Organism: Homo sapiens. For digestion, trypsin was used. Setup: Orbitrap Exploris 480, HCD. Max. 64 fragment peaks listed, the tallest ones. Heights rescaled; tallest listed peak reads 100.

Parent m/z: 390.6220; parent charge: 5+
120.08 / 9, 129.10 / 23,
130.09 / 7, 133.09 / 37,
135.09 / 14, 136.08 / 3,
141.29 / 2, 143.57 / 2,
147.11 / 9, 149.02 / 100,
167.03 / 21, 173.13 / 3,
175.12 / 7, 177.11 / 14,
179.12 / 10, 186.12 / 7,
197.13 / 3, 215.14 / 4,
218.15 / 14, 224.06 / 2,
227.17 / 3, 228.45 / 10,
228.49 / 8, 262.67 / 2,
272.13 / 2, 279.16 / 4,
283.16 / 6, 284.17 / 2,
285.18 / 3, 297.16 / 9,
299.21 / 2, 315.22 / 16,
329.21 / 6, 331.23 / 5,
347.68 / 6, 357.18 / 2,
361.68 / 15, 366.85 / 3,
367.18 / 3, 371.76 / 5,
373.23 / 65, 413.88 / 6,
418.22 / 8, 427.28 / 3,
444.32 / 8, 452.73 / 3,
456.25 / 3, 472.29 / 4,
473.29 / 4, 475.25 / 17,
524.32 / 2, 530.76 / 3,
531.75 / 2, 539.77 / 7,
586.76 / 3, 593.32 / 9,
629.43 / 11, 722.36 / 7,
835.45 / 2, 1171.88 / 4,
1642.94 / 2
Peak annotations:
mz,ion
147.11,y1 +K
218.15,y2 +A
331.23,y3 +L
444.32,y4 +L
629.43,y6 +GK
315.22,y6^2
371.76,y7^2 +I
357.18,b3 +AER
456.25,b4 +V
593.32,b5 +H
297.16,b5^2
722.36,b6 +E
361.68,b6^2
835.45,b7 +L
418.22,b7^2
475.25,b8^2 +N
539.77,b9^2 +E
129.10,y1-H2O
130.09,y1-NH3
427.28,y8-H2O^2
530.76,b9-H2O^2
299.21,internal-IGK
Best candidate: AERVHELNEEIGKLLAK
Chance of being right: 0.99
Molecular formula: C85H145N25O27; Calculated mass: 1948.0742 Da; Precursor mass error: -0.3 ppm; Cleavages seen: 13 of 16; Source protein: Putative RNA-binding protein Luc7-like 2 (LUC7L2, Q9Y383); Location: 123-139; Organism: Homo sapiens